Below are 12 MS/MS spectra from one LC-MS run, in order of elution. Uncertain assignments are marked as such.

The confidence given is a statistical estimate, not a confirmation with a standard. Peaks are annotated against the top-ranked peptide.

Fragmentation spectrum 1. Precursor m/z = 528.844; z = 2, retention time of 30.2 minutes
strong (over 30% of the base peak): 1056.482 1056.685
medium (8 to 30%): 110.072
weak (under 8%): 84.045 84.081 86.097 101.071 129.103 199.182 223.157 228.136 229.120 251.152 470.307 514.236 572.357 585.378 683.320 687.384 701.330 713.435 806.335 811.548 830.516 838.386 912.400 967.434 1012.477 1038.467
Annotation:
830.516 y_8
811.548 b_8
470.307 b_9^2 +Q
228.136 y_2-H2O
229.120 y_2-NH3
199.182 a_2
84.045 imm(Q-NH3)
84.081 imm(K-NH3)
86.097 imm(L/I)
101.071 imm(Q)
Top hit: LIKKATGVQV 90%
Measured neutral mass: 1055.673 Da

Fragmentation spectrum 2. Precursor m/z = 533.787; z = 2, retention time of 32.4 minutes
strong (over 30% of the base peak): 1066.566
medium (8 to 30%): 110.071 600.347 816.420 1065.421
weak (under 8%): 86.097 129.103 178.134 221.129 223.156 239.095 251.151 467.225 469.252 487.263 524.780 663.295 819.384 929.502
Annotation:
600.347 y_5
816.420 y_7 +TD
929.502 y_8 +L
251.151 b_2 +HL
467.225 b_4 +TD
223.156 a_2
524.780 prec-H2O^2
1066.566 prec
469.252 PSQR internal
86.097 imm(L/I)
110.071 imm(H)
Top hit: HLTDPSQRL 90%
Measured neutral mass: 1065.559 Da

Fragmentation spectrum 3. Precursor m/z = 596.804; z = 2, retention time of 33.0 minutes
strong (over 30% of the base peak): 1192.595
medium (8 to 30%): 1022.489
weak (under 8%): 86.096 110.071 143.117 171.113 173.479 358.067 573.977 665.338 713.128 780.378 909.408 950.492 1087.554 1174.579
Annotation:
909.408 y_8
1022.489 y_9 +L
171.113 b_2 +AV
950.492 b_9
1087.554 b_10 +H
143.117 a_2
1192.595 prec
86.096 imm(L/I)
110.071 imm(H)
Top hit: AVLEDHTLAHS 99%
Measured neutral mass: 1191.593 Da

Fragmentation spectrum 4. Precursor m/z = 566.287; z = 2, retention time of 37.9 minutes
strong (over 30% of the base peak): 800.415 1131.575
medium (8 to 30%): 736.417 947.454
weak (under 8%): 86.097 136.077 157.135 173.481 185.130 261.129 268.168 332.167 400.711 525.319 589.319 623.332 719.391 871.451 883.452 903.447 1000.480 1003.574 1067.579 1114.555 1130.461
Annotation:
589.319 y_5
800.415 y_8 +GPG
400.711 y_8^2
871.451 y_9 +A
261.129 b_2 +M(+15.99)L
332.167 b_3 +A
268.168 b_3-CH4SO
1131.575 prec
86.097 imm(L/I)
136.077 imm(Y)
Top hit: M(+15.99)LAGPGGYPPR 90%
Measured neutral mass: 1130.559 Da

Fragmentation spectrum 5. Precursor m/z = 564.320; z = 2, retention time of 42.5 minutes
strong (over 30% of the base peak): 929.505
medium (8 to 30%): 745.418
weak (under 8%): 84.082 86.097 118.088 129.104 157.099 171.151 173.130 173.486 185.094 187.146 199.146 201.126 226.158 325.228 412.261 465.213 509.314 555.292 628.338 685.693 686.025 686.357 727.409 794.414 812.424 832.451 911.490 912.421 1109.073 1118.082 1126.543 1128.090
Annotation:
118.088 y_1 +V
745.418 y_7
832.451 y_8 +S
929.505 y_9 +P
199.146 b_2 +VV
201.126 y_2-H2O
727.409 y_7-H2O
911.490 y_9-H2O
171.151 a_2
157.099 PS-CO internal
185.094 PS internal
226.158 PK internal
325.228 PKV internal
412.261 SPKV internal
509.314 PSPKV internal
628.338 PKVSDT internal
84.082 imm(K-NH3)
Top hit: VVPSPKVSDTV 90%
Measured neutral mass: 1126.625 Da

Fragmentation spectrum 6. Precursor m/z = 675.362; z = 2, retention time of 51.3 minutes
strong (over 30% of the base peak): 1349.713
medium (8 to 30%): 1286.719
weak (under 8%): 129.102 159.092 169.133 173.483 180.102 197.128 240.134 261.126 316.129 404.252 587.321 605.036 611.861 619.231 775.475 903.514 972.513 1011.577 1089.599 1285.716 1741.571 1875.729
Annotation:
404.252 y_4
903.514 y_8
1089.599 y_9 +W
261.126 b_2 +LM(+15.99)
197.128 b_2-CH4SO
1349.713 prec
159.092 imm(W)
Top hit: LM(+15.99)WELEKKSAV 90%
Measured neutral mass: 1348.709 Da

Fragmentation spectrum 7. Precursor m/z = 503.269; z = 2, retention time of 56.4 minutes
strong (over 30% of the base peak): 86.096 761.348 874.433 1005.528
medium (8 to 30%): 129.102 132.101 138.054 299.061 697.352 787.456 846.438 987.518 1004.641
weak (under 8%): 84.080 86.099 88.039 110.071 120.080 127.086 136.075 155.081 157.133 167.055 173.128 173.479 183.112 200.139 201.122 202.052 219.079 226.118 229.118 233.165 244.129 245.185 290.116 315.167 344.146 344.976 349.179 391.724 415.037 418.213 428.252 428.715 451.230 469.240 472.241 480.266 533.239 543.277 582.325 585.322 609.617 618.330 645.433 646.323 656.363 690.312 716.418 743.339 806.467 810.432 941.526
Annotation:
132.101 y_1 +L
245.185 y_2 +L
716.418 y_6
787.456 y_7 +A
219.079 b_2 +AM(+15.99)
290.116 b_3 +A
418.213 b_4 +K
533.239 b_5 +D
646.323 b_6 +I
761.348 b_7 +D
874.433 b_8 +L
155.081 b_2-CH4SO
226.118 b_3-CH4SO
469.240 b_5-CH4SO
582.325 b_6-CH4SO
697.352 b_7-CH4SO
743.339 b_7-H2O
810.432 b_8-CH4SO
428.715 b_8-H2O^2
618.330 a_6
846.438 a_8
1005.528 prec
200.139 AK internal
201.122 DI-CO internal
229.118 DI internal
244.129 KD internal
315.167 AKD internal
344.146 DID internal
428.252 AKDI internal
472.241 KDID internal
84.080 imm(K-NH3)
86.096 imm(L/I)
88.039 imm(D)
Top hit: AM(+15.99)AKDIDLL 99%
Measured neutral mass: 1004.523 Da

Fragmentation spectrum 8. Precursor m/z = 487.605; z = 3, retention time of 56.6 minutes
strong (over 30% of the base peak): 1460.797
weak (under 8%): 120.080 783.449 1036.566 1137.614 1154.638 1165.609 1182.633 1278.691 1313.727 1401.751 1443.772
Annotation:
783.449 b_6
1182.633 b_9 +RNE
1036.566 b_8-NH3
1165.609 b_9-NH3
1278.691 b_10-NH3
1154.638 a_9
1460.797 prec
120.080 imm(F)
Top hit: RLRELDRNELF 60%; or anything else 40%
Measured neutral mass: 1459.793 Da

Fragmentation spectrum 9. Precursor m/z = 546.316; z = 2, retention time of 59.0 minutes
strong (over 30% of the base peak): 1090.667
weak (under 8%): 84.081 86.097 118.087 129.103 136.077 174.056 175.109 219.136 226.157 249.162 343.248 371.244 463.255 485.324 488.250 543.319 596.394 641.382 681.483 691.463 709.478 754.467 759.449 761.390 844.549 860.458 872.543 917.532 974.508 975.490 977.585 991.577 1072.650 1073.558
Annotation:
118.087 y_1 +V
175.109 y_2 +G
641.382 b_5
754.467 b_6 +L
917.532 b_7 +Y
84.081 imm(K-NH3)
86.097 imm(L/I)
136.077 imm(Y)
Top hit: KHIVYLYGV 90%
Measured neutral mass: 1090.617 Da
Likely co-fragmented peptide: RTLPKLYSL/2 at m/z 545.84, with y_2 219.136, b_3 371.244, b_5 596.394, b_6 709.478, b_7 872.543

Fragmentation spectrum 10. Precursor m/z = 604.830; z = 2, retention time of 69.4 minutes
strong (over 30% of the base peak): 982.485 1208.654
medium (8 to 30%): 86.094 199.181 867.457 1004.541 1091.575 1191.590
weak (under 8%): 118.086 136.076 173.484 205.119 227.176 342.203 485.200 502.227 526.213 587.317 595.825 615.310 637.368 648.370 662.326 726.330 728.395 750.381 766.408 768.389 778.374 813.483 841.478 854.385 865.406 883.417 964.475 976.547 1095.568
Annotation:
118.086 y_1 +V
205.119 y_2 +S
637.368 y_5 +RLY
766.408 y_6 +E
867.457 y_7 +T
982.485 y_8 +D
1095.568 y_9 +L
227.176 b_2 +LL
342.203 b_3 +D
728.395 b_6 +TER
841.478 b_7 +L
1004.541 b_8 +Y
1091.575 b_9 +S
964.475 y_8-H2O
199.181 a_2
813.483 a_7
976.547 a_8
595.825 prec-H2O^2
1208.654 prec
502.227 DTER internal
136.076 imm(Y)
Top hit: LLDTERLYSV 99%
Measured neutral mass: 1207.645 Da

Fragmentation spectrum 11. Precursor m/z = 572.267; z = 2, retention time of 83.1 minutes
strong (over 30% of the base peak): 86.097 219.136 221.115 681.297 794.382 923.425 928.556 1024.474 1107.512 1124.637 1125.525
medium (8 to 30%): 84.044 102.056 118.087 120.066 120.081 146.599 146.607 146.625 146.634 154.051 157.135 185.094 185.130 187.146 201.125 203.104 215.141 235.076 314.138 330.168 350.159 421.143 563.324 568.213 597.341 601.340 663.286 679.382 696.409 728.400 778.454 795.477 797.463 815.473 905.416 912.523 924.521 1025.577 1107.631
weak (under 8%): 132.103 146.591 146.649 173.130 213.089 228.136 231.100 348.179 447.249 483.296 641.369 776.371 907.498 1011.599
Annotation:
120.066 y_1 +T
221.115 y_2 +T
350.159 y_3 +E
235.076 b_2 +SM(+15.99)
421.143 b_4 +AD
568.213 b_5 +F
681.297 b_6 +L
794.382 b_7 +L
923.425 b_8 +E
1024.474 b_9 +T
102.056 y_1-H2O
203.104 y_2-H2O
663.286 b_6-H2O
776.371 b_7-H2O
905.416 b_8-H2O
84.044 imm(E-H2O)
86.097 imm(L/I)
120.081 imm(F)
Top hit: SM(+15.99)ADFLLETT 99%
Measured neutral mass: 1142.519 Da

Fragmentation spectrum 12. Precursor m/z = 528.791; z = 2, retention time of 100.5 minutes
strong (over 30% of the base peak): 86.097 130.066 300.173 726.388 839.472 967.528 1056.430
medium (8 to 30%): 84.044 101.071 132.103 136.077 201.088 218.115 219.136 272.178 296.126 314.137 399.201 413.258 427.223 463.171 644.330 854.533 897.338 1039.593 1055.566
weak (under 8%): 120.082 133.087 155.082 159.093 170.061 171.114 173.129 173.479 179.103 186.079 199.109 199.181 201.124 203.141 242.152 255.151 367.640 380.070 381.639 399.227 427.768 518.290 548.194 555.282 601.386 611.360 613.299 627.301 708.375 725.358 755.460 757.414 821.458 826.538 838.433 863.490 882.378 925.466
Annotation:
218.115 y_2 +QA
644.330 y_6
757.414 y_7 +L
300.173 b_2 +WL
413.258 b_3 +L
611.360 b_5 +PT
726.388 b_6 +D
839.472 b_7 +I
967.528 b_8 +Q
201.088 y_2-NH3
627.301 y_6-NH3
708.375 b_6-H2O
821.458 b_7-H2O
272.178 a_2
171.114 PT-CO internal
199.109 PT internal
242.152 IQ internal
296.126 PTD-H2O internal
314.137 PTD internal
427.223 LPTD internal
555.282 PTDIQ internal
84.044 imm(Q-NH3)
86.097 imm(L/I)
101.071 imm(Q)
159.093 imm(W)
Top hit: WLLPTDIQA 99%
Measured neutral mass: 1055.567 Da

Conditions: Sample source (organism): Homo sapiens. Experimental condition: run type: fraction series; strain: SK-N-MC expressing HLA-A*02:01; material: cells; health: Ewing sarcoma; treatment: untreated; extract: HLA class I peptides (bb7.2 immunoprecipitation); fraction: 3. A protease was not used on the sample before the peptides were measured. Acquisition was done on Orbitrap Fusion.